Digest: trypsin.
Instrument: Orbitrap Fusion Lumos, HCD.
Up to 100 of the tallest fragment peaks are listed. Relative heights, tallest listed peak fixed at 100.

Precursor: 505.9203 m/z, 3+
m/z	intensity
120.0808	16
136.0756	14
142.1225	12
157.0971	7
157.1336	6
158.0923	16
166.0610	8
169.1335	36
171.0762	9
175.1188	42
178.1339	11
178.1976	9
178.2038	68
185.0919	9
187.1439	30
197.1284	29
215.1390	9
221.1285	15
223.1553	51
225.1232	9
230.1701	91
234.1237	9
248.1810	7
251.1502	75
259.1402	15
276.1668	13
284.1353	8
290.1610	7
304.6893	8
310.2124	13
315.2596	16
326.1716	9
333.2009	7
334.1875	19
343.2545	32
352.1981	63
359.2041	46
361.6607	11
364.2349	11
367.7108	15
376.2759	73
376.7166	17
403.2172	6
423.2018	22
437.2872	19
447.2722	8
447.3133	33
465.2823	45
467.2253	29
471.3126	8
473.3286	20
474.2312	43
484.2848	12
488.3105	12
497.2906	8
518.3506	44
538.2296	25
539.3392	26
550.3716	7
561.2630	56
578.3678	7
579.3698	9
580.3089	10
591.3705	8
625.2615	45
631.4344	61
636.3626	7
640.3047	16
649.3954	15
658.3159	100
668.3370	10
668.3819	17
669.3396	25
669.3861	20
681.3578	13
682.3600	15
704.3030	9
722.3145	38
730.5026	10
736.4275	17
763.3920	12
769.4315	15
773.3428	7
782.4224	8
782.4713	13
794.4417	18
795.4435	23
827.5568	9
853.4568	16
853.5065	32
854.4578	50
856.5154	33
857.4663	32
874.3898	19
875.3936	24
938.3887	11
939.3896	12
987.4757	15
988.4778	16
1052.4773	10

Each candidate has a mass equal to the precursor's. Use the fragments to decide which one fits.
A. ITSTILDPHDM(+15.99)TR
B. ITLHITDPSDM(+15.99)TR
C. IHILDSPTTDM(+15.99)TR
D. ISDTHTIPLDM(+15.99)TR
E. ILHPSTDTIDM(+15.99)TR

Candidate B: ITLHITDPSDM(+15.99)TR.

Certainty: 98%
Annotation: 175.1188 y1 | 276.1668 y2 | 423.2018 y3 | 538.2296 y4 | 625.2615 y5 | 722.3145 y6 | 361.6607 y6++ | 938.3887 y8 | 215.1390 b2 | 465.2823 b4 | 578.3678 b5 | 794.4417 b7 | 158.0923 y1-NH3 | 259.1402 y2-NH3 | 359.2041 y3-CH4SO | 474.2312 y4-CH4SO | 561.2630 y5-CH4SO | 658.3159 y6-CH4SO | 704.3030 y6-H2O | 773.3428 y7-CH4SO | 874.3898 y8-CH4SO | 987.4757 y9-CH4SO | 197.1284 b2-H2O | 310.2124 b3-H2O | 447.2722 b4-H2O | 187.1439 a2 | 437.2872 a4 | 550.3716 a5 | 939.3896 y8 isotope | 988.4778 y9-CH4SO isotope